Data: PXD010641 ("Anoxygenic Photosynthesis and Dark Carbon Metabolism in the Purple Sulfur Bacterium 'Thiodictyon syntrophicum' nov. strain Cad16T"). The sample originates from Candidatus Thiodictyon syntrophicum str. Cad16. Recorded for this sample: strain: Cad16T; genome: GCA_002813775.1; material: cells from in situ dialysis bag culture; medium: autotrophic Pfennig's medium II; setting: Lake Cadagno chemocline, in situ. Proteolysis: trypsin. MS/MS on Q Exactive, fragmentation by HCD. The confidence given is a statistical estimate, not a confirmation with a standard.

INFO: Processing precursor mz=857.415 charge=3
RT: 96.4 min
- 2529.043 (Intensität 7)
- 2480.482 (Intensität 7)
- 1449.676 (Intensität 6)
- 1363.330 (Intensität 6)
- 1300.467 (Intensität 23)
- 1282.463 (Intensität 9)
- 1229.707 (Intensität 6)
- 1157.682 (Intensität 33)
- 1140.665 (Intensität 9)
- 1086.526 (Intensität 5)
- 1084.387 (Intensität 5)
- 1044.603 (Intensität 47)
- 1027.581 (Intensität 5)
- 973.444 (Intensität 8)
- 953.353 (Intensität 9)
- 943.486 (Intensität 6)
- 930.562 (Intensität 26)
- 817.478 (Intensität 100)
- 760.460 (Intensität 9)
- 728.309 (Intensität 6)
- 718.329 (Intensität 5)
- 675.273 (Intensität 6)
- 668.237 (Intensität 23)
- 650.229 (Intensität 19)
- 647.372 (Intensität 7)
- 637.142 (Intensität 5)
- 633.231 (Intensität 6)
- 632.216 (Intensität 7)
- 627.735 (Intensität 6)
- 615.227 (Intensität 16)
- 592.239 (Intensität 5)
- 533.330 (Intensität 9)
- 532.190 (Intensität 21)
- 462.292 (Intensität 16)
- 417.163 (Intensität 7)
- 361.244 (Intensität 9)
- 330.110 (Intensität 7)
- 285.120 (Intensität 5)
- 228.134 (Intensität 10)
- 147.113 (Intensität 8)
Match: SGSAMSM[Oxidation]PGMMDTILNLGLNATTLK
Probability correct: 0.50
Alternative assignments: SGSAM[Oxidation]SMPGMMDTILNLGLNATTLK (prob. 0.45)
From protein: Pyruvate, phosphate dikinase (THSYN_04510, A0A2K8U4G1)
Position in protein: 98-122
Measured neutral mass: 2569.223 Da
Peak labels (best match): 817.478: y8 | 1044.603: y10 | 1157.682: y11 | 930.562: y9 | 668.237: b7 | 1300.467: b13 | 532.190: int(PGMMD) | 650.229: b7-H2O | 462.292: y4 | 228.134: int(LN) | 1140.665: y11-NH3 | 1282.463: b13-H2O | 760.460: y7 | 953.353: b10 | 533.330: y5 | 361.244: y3 | 147.113: y1 | 647.372: y6 | 417.163: int(PGMM) | 943.486: y18-NH3 2+ | 285.120: b4-H2O | 1027.581: y10-NH3 | 1084.387: b11